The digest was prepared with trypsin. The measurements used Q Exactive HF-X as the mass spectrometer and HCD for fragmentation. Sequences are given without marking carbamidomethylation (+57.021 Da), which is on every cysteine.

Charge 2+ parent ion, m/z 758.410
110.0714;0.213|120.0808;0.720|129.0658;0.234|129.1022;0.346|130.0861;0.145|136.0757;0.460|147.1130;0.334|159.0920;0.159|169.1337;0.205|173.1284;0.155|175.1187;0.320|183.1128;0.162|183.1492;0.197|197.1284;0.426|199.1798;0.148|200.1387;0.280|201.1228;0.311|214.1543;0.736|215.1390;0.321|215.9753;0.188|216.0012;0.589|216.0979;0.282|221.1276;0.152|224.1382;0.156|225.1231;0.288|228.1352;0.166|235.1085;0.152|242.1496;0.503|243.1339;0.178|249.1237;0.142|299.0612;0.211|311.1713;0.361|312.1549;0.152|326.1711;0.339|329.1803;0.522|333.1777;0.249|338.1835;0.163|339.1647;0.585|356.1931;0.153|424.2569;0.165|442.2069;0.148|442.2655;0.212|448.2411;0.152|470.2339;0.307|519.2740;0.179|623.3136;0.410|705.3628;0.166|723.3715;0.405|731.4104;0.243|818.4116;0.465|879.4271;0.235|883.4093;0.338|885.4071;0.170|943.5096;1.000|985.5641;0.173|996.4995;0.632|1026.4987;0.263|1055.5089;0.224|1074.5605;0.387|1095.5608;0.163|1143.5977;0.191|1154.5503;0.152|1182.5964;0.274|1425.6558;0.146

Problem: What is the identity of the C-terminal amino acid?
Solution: Lysine (K).

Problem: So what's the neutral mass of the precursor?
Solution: Mass (neutral) 1514.805 Da, computed as (m/z − 1.00728) × 2.

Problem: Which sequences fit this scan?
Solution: LSQLMPDVIAATEK (confidence 99%)

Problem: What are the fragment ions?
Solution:
129.1022 y1-H2O
130.0861 y1-NH3
147.1130 y1
173.1284 a2
183.1128 b2-H2O
201.1228 b2
311.1713 b3-H2O
312.1549 b3-NH3
329.1803 b3
424.2569 b4-H2O
442.2655 b4
448.2411 y4
519.2740 y5
943.5096 y9
1074.5605 y10

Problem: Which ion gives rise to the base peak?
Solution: You are looking at y9 at m/z 943.5096, which corresponds to the last 9 residues (PDVIAATEK), charge 1+.